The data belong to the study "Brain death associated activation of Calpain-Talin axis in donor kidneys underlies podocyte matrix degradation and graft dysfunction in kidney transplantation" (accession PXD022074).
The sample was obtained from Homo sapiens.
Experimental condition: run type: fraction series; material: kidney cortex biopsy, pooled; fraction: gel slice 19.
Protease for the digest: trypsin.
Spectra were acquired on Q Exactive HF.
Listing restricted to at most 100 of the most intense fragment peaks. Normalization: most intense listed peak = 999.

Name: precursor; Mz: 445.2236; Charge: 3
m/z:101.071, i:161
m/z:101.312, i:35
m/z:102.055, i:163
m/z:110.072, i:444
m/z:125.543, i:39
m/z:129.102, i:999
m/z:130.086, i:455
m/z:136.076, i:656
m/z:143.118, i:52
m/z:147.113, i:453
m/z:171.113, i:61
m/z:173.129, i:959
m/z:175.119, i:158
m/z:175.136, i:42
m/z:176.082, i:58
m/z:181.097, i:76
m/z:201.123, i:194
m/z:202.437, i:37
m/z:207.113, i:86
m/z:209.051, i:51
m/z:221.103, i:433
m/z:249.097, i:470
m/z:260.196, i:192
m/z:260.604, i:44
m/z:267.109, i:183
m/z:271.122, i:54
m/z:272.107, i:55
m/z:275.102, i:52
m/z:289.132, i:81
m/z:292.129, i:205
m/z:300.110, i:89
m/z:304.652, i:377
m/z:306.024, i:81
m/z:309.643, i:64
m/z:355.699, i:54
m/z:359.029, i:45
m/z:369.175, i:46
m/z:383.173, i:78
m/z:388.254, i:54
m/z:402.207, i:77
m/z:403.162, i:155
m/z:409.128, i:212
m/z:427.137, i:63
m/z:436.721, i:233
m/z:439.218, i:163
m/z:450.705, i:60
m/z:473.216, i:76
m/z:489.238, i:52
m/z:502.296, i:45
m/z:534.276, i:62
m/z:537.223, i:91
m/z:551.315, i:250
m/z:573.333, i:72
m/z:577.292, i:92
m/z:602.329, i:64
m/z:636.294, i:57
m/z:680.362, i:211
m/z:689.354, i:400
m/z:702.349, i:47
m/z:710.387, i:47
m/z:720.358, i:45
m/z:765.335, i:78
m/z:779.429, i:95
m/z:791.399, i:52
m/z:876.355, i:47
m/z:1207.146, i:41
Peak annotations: y1 (147.113) | y2 (260.196) | y3 (388.254) | y4 (551.315) | y5 (680.362) | y6 (779.429) | y8 2+ (534.276) | y9 3+ (402.207) | b2 (267.109) | b3 (427.137) | y1-H2O (129.102) | y1-NH3 (130.086) | b2-H2O (249.097) | b3-H2O (409.128) | b4-H2O (537.223) | b5-H2O (636.294) | b6-H2O (765.335) | b6-H2O 2+ (383.173) | a1 (102.055) | precursor-H2O 3+ (439.218) | internal C(cam)K (289.132) | internal YQ (292.129) | imm(Q) (101.071) | imm(H) (110.072) | imm(Y) (136.076)
Possible identities:
1) EHC(cam)KVEYQIK, probability 99%
Chemical formula: C58H92N16O18S | Calculated monoisotopic mass: 1332.6496 Da | Mass error: -0.5 ppm | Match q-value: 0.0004 | Source protein: Carboxymethylenebutenolidase homolog (CMBL, Q96DG6) | Measured neutral mass: 1332.649 Da | Order not fixed by the main ion series: none